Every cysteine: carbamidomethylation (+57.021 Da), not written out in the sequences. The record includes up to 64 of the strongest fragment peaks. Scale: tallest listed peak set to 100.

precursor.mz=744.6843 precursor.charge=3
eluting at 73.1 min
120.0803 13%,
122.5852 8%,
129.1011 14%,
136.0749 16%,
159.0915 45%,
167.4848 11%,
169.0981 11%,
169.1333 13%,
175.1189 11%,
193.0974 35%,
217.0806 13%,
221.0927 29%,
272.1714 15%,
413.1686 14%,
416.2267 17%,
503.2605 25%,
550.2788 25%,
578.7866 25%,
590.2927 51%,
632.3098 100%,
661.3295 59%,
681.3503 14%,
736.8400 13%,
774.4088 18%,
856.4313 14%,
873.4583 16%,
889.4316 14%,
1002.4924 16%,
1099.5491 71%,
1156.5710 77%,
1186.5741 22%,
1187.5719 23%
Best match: SEWPVASTTSPAEDLASSGSPR (prob. 0.90)
Mods: none
Formula: C94H146N26O37
Calculated monoisotopic mass: 2231.0342 Da
Explained intensity: 39%
Bonds covered: 10 of 21
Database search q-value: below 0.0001
From protein: AP2 domain transcription factor AP2XII-1 (AP2XII1, S8EQW3)
Neutral mass: 2231.031 Da
Order not fixed by the main ion series: S1-E2, W3-S10, P11-E13, G19-S20
Peak labels:
120.0803 13% [n/a],
122.5852 8% [n/a],
129.1011 14% [n/a],
136.0749 16% [n/a],
159.0915 45% [imm(W)],
167.4848 11% [n/a],
169.0981 11% [n/a],
169.1333 13% [n/a],
175.1189 11% [y1],
193.0974 35% [n/a],
217.0806 13% [b2],
221.0927 29% [n/a],
272.1714 15% [y2],
413.1686 14% [int. PAED],
416.2267 17% [y4],
503.2605 25% [y5],
550.2788 25% [n/a],
578.7866 25% [n/a],
590.2927 51% [y6],
632.3098 100% [n/a],
661.3295 59% [y7],
681.3503 14% [n/a],
736.8400 13% [n/a],
774.4088 18% [y8],
856.4313 14% [n/a],
873.4583 16% [n/a],
889.4316 14% [y9],
1002.4924 16% [n/a],
1099.5491 71% [n/a],
1156.5710 77% [n/a],
1186.5741 22% [y12],
1187.5719 23% [y12+i]

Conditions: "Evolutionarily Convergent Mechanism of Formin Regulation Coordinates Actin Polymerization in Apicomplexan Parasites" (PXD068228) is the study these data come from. The sample was taken from Toxoplasma gondii ME49. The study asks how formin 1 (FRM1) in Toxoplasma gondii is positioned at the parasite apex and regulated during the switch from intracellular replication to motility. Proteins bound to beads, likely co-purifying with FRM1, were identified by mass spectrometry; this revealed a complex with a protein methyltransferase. Experimental condition: strain: ME49; extract: in-gel tryptic digest. Digestion of the proteins employed trypsin. What were the spectra measured on? Orbitrap Eclipse.